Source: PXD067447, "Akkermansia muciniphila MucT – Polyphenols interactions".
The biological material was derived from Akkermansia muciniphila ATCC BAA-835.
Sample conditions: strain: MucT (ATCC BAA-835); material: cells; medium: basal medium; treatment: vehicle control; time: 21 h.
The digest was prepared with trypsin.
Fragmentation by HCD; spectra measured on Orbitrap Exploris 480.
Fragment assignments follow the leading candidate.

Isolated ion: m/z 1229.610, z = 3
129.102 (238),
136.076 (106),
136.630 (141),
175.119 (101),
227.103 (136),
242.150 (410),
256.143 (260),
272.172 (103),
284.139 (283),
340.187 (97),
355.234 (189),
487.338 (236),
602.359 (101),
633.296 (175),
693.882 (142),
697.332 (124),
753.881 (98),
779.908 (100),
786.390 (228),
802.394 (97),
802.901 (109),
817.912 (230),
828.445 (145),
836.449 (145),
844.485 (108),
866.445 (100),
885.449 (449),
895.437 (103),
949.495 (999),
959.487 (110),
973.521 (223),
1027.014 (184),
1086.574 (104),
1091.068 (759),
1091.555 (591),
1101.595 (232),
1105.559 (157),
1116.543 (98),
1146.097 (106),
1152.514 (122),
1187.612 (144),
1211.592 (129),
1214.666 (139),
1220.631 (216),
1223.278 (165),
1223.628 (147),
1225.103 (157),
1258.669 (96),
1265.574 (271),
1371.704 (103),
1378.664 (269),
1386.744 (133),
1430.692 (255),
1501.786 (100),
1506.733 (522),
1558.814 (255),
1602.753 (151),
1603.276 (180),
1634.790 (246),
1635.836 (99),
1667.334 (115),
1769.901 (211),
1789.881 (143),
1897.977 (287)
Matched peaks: y4 (487.338) | y5 +D (602.359) | y7 +EL (844.485) | y8 +E (973.521) | y9 +Q (1101.595) | y10 +L (1214.666) | y12 +AT (1386.744) | y12^2 (693.882) | y13 +D (1501.786) | y14 +G (1558.814) | y14^2 (779.908) | y15^2 +L (836.449) | y17 +PE (1897.977) | y17^2 (949.495) | y19^2 +PW (1091.068) | y29^2 (1602.753) | b3 +GAL (242.150) | b4 +I (355.234) | b8 (828.445) | b11 +GGY (1105.559) | b13 +GC (1265.574) | b13^2 (633.296) | b14 +I (1378.664) | b15 +Q (1506.733) | b15^2 (753.881) | b16^2 +P (802.394) | b17 +W (1789.881) | b17^2 (895.437) | y1-H2O (129.102) | y20-H2O^2 (1146.097) | precursor-H2O^3 (1223.628) | internal PE (227.103) | internal PW-CO (256.143) | internal PW (284.139) | internal PEL (340.187) | immonium Y (136.076) | b16^2 13C (802.901)
Candidate sequences:
#1 GALIKTDEGGYGCIQPWPELGDATLQEELDALRK (confidence 90%)
Modifications: none | Monoisotopic mass: 3685.8298 Da | Intensity explained: 63% | Neutral mass: 3685.808 Da | Order not fixed by the main ion series: G1-L3, T6-E8, G9-Y11, G12-C13, P18-E19, A23-T24, E28-L29, A31-K34